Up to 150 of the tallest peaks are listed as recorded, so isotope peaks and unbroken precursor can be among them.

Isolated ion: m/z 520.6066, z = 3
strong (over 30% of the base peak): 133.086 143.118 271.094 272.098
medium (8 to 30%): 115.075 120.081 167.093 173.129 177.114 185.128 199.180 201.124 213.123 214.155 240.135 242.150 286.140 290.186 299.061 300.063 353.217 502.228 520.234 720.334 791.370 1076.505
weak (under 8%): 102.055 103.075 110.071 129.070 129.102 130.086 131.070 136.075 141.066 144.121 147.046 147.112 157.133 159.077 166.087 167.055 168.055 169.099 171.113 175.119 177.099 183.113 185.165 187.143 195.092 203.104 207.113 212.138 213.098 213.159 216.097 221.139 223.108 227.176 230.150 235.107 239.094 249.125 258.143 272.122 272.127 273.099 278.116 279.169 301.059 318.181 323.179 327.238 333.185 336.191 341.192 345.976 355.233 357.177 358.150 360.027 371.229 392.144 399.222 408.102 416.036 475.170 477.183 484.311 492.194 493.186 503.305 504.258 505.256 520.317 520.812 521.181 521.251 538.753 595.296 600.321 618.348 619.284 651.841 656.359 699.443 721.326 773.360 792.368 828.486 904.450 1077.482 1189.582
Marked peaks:
ion	m/z
y1 +K	147.11
y6	791.37
y7 +I	904.45
y8 +D[+57.0215]	1076.51
y8^2+	538.75
y9 +I	1189.58
y9^2+	595.30
b2 +LL	227.18
b4 +GS	371.23
b5 +I	484.31
b6 +D[+57.0215]	656.36
y1-H2O	129.10
y1-NH3	130.09
y6-H2O	773.36
b4-H2O	353.22
a2	199.18
imm. H	110.07
imm. Y	136.08
y6 M+1	792.37
Leading candidate: LLGSID[+57.0215]IDHTQYK
P(correct): 0.40
Alternative assignments: anything else [0.60]
Precursor neutral mass: 1558.798 Da

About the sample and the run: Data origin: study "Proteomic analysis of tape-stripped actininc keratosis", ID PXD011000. Sampled organism(s): Homo sapiens. Conditions of this sample: material: skin stratum corneum (tape strip); clinical group: actinic keratosis lesion. The peptides come from proteins digested with trypsin. The instrument was Q Exactive, and the fragmentation method was HCD.